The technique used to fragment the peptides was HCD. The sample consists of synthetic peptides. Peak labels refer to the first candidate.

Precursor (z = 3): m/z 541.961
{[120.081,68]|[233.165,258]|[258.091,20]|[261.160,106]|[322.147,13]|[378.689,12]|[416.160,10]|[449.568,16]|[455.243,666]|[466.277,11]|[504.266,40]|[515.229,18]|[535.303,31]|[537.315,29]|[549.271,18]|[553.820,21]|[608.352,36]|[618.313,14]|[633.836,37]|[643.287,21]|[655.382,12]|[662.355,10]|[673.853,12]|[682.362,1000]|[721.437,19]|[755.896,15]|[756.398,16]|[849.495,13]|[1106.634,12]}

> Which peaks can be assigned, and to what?
mz,ion
120.081,imm. F
233.165,a2
258.091,int(PC[Carbamidomethyl])
261.160,b2
416.160,int(PC[Carbamidomethyl]SA)
455.243,y12³⁺
466.277,y3
504.266,y13³⁺
515.229,int(PC[Carbamidomethyl]SAV)
537.315,y4
553.820,y10²⁺
608.352,y5
633.836,y11²⁺
643.287,int(PC[Carbamidomethyl]SAVQ)
673.853,y12-NH3²⁺
682.362,y12²⁺
721.437,y6
755.896,y13²⁺
756.398,y13²⁺ M+1
849.495,y7
1106.634,y10

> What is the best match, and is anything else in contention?
LFPC[Carbamidomethyl]SAVQLAAYRK [99%]